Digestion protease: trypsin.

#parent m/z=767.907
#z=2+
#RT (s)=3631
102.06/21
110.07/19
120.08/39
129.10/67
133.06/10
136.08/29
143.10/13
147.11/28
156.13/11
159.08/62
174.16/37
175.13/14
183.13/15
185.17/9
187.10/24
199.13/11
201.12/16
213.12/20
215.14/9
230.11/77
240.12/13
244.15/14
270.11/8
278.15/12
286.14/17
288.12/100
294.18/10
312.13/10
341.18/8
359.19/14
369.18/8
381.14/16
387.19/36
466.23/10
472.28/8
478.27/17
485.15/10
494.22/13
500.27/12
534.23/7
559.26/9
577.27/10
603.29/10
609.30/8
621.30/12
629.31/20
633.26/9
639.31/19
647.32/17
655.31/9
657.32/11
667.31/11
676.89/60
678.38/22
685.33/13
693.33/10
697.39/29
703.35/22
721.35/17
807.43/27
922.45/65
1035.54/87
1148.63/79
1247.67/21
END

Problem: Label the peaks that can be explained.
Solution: 102.06: immonium E, 129.10: y1-H2O, 147.11: y1, 159.08: b2, 270.11: b3-H2O, 278.15: y2, 286.14: int. GEV, 288.12: b3, 359.19: a4, 369.18: b4-H2O, 387.19: b4, 472.28: a5, 478.27: y4, 500.27: b5, 678.38: y6, 807.43: y7, 922.45: y8, 1035.54: y9, 1148.63: y10, 1247.67: y11

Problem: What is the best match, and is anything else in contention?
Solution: TGEVLLDESLSLMK [confident]